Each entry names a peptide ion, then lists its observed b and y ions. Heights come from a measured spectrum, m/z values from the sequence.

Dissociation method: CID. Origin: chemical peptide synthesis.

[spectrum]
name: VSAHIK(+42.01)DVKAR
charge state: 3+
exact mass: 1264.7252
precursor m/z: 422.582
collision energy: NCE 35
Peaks
    Peak: 175.119 / 22 <y1+>
    Peak: 187.108 / 89 <b2+>
    Peak: 237.163 / 844 <y4++>
    Peak: 246.156 / 333 <y2+>
    Peak: 374.251 / 178 <y3+>
    Peak: 379.730 / 44 <y6++>
    Peak: 395.204 / 44 <b4+>
    Peak: 397.214 / 22 <b7++>
    Peak: 436.272 / 178 <y7++>
    Peak: 446.748 / 44 <b8++>
    Peak: 473.319 / 44 <y4+>
    Peak: 504.801 / 333 <y8++>
    Peak: 508.288 / 22 <b5+>
    Peak: 510.795 / 711 <b9++>
    Peak: 540.320 / 689 <y9++>
    Peak: 546.314 / 67 <b10++>
    Peak: 583.836 / 1000 <y10++>
    Peak: 588.346 / 111 <y5+>
    Peak: 793.420 / 400 <b7+>
    Peak: 871.536 / 22 <y7+>

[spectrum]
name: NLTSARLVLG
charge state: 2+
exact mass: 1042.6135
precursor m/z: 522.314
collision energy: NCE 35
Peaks
    Peak: 189.123 / 120 <y2+>
    Peak: 228.134 / 140 <b2+>
    Peak: 279.192 / 10 <y5++>
    Peak: 288.192 / 20 <y3+>
    Peak: 329.182 / 70 <b3+>
    Peak: 408.751 / 30 <y8++>
    Peak: 416.214 / 10 <b4+>
    Peak: 428.256 / 190 <b8++>
    Peak: 465.293 / 40 <y9++>
    Peak: 484.798 / 1000 <b9++>
    Peak: 487.251 / 40 <b5+>
    Peak: 557.377 / 30 <y5+>
    Peak: 628.414 / 30 <y6+>
    Peak: 643.352 / 20 <b6+>
    Peak: 715.446 / 160 <y7+>
    Peak: 756.436 / 50 <b7+>
    Peak: 816.494 / 370 <y8+>
    Peak: 855.505 / 520 <b8+>

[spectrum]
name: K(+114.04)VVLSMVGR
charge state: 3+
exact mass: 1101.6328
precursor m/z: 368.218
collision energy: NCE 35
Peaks
    Peak: 166.108 / 90 <y3++>
    Peak: 171.610 / 10 <b2++>
    Peak: 175.119 / 20 <y1+>
    Peak: 221.145 / 30 <b3++>
    Peak: 232.140 / 1000 <y2+>
    Peak: 275.144 / 210 <y5++>
    Peak: 277.687 / 100 <b4++>
    Peak: 321.203 / 170 <b5++>
    Peak: 331.209 / 800 <y3+>
    Peak: 331.686 / 200 <y6++>
    Peak: 342.214 / 160 <b2+>
    Peak: 381.221 / 70 <y7++>
    Peak: 386.723 / 280 <b6++>
    Peak: 430.755 / 250 <y8++>
    Peak: 436.257 / 580 <b7++>
    Peak: 441.282 / 160 <b3+>
    Peak: 462.249 / 200 <y4+>
    Peak: 464.768 / 10 <b8++>
    Peak: 549.281 / 160 <y5+>
    Peak: 554.366 / 140 <b4+>
    Peak: 641.398 / 150 <b5+>
    Peak: 662.365 / 20 <y6+>
    Peak: 772.439 / 110 <b6+>

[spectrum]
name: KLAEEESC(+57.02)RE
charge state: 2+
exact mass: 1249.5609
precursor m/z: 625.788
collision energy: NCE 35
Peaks
    Peak: 242.186 / 50 <b2+>
    Peak: 304.162 / 20 <y2+>
    Peak: 313.223 / 40 <b3+>
    Peak: 442.266 / 50 <b4+>
    Peak: 464.192 / 50 <y3+>
    Peak: 551.224 / 260 <y4+>
    Peak: 552.261 / 250 <b9++>
    Peak: 561.740 / 260 <y9++>
    Peak: 571.309 / 70 <b5+>
    Peak: 680.267 / 280 <y5+>
    Peak: 700.351 / 70 <b6+>
    Peak: 787.383 / 30 <b7+>
    Peak: 809.309 / 390 <y6+>
    Peak: 938.352 / 290 <y7+>
    Peak: 947.414 / 20 <b8+>
    Peak: 1009.389 / 1000 <y8+>
    Peak: 1122.473 / 550 <y9+>

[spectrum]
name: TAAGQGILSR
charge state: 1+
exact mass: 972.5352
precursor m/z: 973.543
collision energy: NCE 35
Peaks
    Peak: 301.151 / 58 <b4+>
    Peak: 375.235 / 289 <y3+>
    Peak: 429.209 / 250 <b5+>
    Peak: 486.231 / 308 <b6+>
    Peak: 488.319 / 423 <y4+>
    Peak: 545.341 / 827 <y5+>
    Peak: 599.315 / 750 <b7+>
    Peak: 673.399 / 423 <y6+>
    Peak: 712.399 / 442 <b8+>
    Peak: 730.421 / 1000 <y7+>
    Peak: 799.431 / 212 <b9+>
    Peak: 801.458 / 711 <y8+>
    Peak: 872.495 / 558 <y9+>

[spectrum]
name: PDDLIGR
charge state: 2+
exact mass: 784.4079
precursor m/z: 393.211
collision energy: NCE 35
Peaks
    Peak: 175.119 / 60 <y1+>
    Peak: 213.087 / 320 <b2+>
    Peak: 229.658 / 30 <y4++>
    Peak: 232.140 / 330 <y2+>
    Peak: 328.114 / 400 <b3+>
    Peak: 344.685 / 30 <y6++>
    Peak: 345.224 / 530 <y3+>
    Peak: 441.198 / 240 <b4+>
    Peak: 458.309 / 320 <y4+>
    Peak: 554.282 / 90 <b5+>
    Peak: 573.336 / 1000 <y5+>
    Peak: 611.304 / 10 <b6+>
    Peak: 688.362 / 660 <y6+>

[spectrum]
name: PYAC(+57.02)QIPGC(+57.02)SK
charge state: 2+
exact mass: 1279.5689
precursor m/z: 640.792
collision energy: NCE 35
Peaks
    Peak: 234.145 / 40 <y2+>
    Peak: 261.123 / 230 <b2+>
    Peak: 332.160 / 70 <b3+>
    Peak: 394.175 / 10 <y3+>
    Peak: 451.197 / 30 <y4+>
    Peak: 475.215 / 20 <y8++>
    Peak: 492.191 / 50 <b4+>
    Peak: 510.734 / 190 <y9++>
    Peak: 548.250 / 1000 <y5+>
    Peak: 592.265 / 240 <y10++>
    Peak: 620.250 / 120 <b5+>
    Peak: 661.334 / 120 <y6+>
    Peak: 733.334 / 560 <b6+>
    Peak: 789.392 / 60 <y7+>
    Peak: 830.387 / 20 <b7+>
    Peak: 949.423 / 150 <y8+>
    Peak: 1020.460 / 790 <y9+>
    Peak: 1047.439 / 50 <b9+>
    Peak: 1134.471 / 140 <b10+>
    Peak: 1183.523 / 80 <y10+>

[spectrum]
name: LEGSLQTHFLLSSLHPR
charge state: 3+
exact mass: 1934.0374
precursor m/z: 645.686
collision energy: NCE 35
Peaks
    Peak: 243.134 / 50 <b2+>
    Peak: 272.172 / 40 <y2+>
    Peak: 348.693 / 10 <y6++>
    Peak: 405.235 / 10 <y7++>
    Peak: 409.231 / 50 <y3+>
    Peak: 522.315 / 30 <y4+>
    Peak: 563.798 / 30 <b10++>
    Peak: 603.841 / 20 <y10++>
    Peak: 609.347 / 50 <y5+>
    Peak: 620.340 / 30 <b11++>
    Peak: 628.330 / 30 <b6+>
    Peak: 654.365 / 20 <y11++>
    Peak: 696.379 / 100 <y6+>
    Peak: 718.394 / 50 <y12++>
    Peak: 774.936 / 80 <y13++>
    Peak: 809.463 / 60 <y7+>
    Peak: 818.452 / 50 <y14++>
    Peak: 832.444 / 70 <b15++>
    Peak: 846.963 / 1000 <y15++>
    Peak: 911.484 / 140 <y16++>
    Peak: 922.547 / 20 <y8+>
    Peak: 1126.589 / 10 <b10+>

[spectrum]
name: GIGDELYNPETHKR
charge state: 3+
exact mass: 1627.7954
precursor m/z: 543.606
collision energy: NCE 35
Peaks
    Peak: 171.113 / 30 <b2+>
    Peak: 228.134 / 10 <b3+>
    Peak: 343.161 / 20 <b4+>
    Peak: 441.233 / 120 <y7++>
    Peak: 472.204 / 20 <b5+>
    Peak: 522.765 / 140 <y8++>
    Peak: 579.307 / 140 <y9++>
    Peak: 585.288 / 30 <b6+>
    Peak: 643.828 / 70 <y10++>
    Peak: 701.341 / 60 <y11++>
    Peak: 727.849 / 10 <b13++>
    Peak: 729.852 / 1000 <y12++>
    Peak: 748.351 / 30 <b7+>
    Peak: 881.459 / 10 <y7+>

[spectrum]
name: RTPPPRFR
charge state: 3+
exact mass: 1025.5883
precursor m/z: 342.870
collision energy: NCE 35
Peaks
    Peak: 129.582 / 22 <b2++>
    Peak: 175.119 / 87 <y1+>
    Peak: 178.108 / 54 <b3++>
    Peak: 226.634 / 33 <b4++>
    Peak: 239.648 / 22 <y3++>
    Peak: 258.156 / 174 <b2+>
    Peak: 288.174 / 33 <y4++>
    Peak: 322.187 / 196 <y2+>
    Peak: 336.701 / 1000 <y5++>
    Peak: 353.211 / 120 <b6++>
    Peak: 355.209 / 76 <b3+>
    Peak: 385.227 / 391 <y6++>
    Peak: 426.746 / 120 <b7++>
    Peak: 435.751 / 402 <y7++>
    Peak: 452.262 / 22 <b4+>
    Peak: 478.288 / 22 <y3+>
    Peak: 575.341 / 43 <y4+>
    Peak: 672.394 / 43 <y5+>
    Peak: 769.447 / 22 <y6+>

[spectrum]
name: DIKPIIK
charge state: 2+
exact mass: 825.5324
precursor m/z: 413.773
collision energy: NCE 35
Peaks
    Peak: 147.113 / 60 <y1+>
    Peak: 229.118 / 50 <b2+>
    Peak: 260.197 / 30 <y2+>
    Peak: 299.718 / 70 <y5++>
    Peak: 356.260 / 1000 <y6++>
    Peak: 470.334 / 430 <y4+>
    Peak: 567.350 / 50 <b5+>
    Peak: 598.429 / 430 <y5+>
    Peak: 680.434 / 140 <b6+>

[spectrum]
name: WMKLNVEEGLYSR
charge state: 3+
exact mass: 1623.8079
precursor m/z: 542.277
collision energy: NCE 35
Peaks
    Peak: 175.119 / 20 <y1+>
    Peak: 262.151 / 290 <y2+>
    Peak: 269.653 / 30 <y4++>
    Peak: 298.164 / 50 <y5++>
    Peak: 318.127 / 70 <b2+>
    Peak: 362.685 / 80 <y6++>
    Peak: 386.712 / 80 <b6++>
    Peak: 425.214 / 1000 <y3+>
    Peak: 427.206 / 90 <y7++>
    Peak: 446.222 / 70 <b3+>
    Peak: 451.234 / 490 <b7++>
    Peak: 476.740 / 70 <y8++>
    Peak: 515.755 / 520 <b8++>
    Peak: 533.762 / 70 <y9++>
    Peak: 538.298 / 160 <y4+>
    Peak: 559.306 / 20 <b4+>
    Peak: 590.304 / 40 <y10++>
    Peak: 595.320 / 960 <y5+>
    Peak: 600.808 / 380 <b10++>
    Peak: 654.351 / 530 <y11++>
    Peak: 673.349 / 120 <b5+>
    Peak: 682.339 / 120 <b11++>
    Peak: 719.872 / 400 <y12++>
    Peak: 724.362 / 890 <y6+>
    Peak: 725.855 / 340 <b12++>
    Peak: 772.417 / 190 <b6+>
    Peak: 853.405 / 190 <y7+>
    Peak: 901.460 / 200 <b7+>
    Peak: 952.473 / 10 <y8+>
    Peak: 1030.503 / 20 <b8+>
    Peak: 1087.524 / 60 <b9+>
    Peak: 1200.608 / 10 <b10+>